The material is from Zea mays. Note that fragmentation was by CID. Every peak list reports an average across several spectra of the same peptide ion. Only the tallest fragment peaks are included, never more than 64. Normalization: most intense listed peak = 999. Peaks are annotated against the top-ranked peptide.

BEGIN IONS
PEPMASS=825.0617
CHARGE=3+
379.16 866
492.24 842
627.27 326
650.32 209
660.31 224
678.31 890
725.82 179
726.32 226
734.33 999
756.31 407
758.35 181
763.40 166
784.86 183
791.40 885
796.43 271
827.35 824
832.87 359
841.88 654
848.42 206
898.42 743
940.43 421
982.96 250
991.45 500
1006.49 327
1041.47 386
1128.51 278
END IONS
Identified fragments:
627.27 → y5
756.31 → y6
827.35 → y7
940.43 → y8
1041.47 → y9
1128.51 → y10
734.33 → y13++
784.86 → y14++
841.88 → y16++
898.42 → y17++
991.45 → y18++
379.16 → b3
492.24 → b4
678.31 → b5
791.40 → b6
848.42 → b7
1006.49 → b9
725.82 → y13-NH3++
832.87 → y16-H2O++
660.31 → b5-H2O
650.32 → a5
763.40 → a6
726.32 → y13-NH3++ isotope
Possible sequences:
1) SYQIWLGGTPNQSTLAESFMDK (99%)
Formula: C110H165N27O36S | Calculated mass: 2472.1631 Da | Share of listed intensity explained: 94% | Stretches of unproven order: S1-Q3, P10-Q12, S18-K22